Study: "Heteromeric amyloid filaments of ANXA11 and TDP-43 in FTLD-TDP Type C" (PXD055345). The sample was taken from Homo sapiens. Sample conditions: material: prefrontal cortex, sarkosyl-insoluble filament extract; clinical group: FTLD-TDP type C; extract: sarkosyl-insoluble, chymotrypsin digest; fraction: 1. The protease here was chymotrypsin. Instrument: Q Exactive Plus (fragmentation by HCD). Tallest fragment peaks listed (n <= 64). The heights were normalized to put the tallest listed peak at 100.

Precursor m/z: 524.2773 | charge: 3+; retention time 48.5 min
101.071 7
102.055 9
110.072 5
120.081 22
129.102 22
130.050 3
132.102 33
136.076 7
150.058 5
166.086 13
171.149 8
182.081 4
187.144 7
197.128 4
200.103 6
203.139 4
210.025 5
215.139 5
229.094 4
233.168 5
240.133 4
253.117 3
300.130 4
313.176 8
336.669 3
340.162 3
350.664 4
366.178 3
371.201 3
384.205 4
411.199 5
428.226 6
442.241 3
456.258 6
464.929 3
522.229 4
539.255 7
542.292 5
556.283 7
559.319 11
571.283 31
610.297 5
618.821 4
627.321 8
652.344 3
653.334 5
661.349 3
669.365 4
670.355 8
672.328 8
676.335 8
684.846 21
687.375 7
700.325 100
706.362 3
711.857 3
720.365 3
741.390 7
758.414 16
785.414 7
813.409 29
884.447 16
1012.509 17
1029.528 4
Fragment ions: y1 = 132.10, y2 = 203.14, y5 = 559.32, y6 = 687.38, y7 = 758.41, b4 = 456.26, b5 = 571.28, b6 = 700.33, b6 2+ = 350.66, b7 = 813.41, b8 = 884.45, b9 = 1012.51, b12 2+ = 684.85, b13 2+ = 720.37, y5-NH3 = 542.29, y6-NH3 = 670.36, y7-NH3 = 741.39, y7-NH3 2+ = 371.20, b11-H2O 2+ = 618.82, b12-NH3 2+ = 676.34, b13-NH3 2+ = 711.86, a6 = 672.33, a7 = 785.41, internal AQ = 200.10, internal NN = 229.09, internal NNA = 300.13, internal KNNA = 428.23, internal AQKN = 442.24, imm Q = 101.07, imm E = 102.06
Suggested sequence: ARLDDEIAQKNNAL
How sure: 99%
Runners-up: none
Mods: none | Calculated monoisotopic mass: 1569.8111 Da | Share of listed intensity explained: 66% | Cleavages seen: 8 of 13 | Source protein: Myosin-11 (MYH11, P35749) | Position in protein: 1097-1110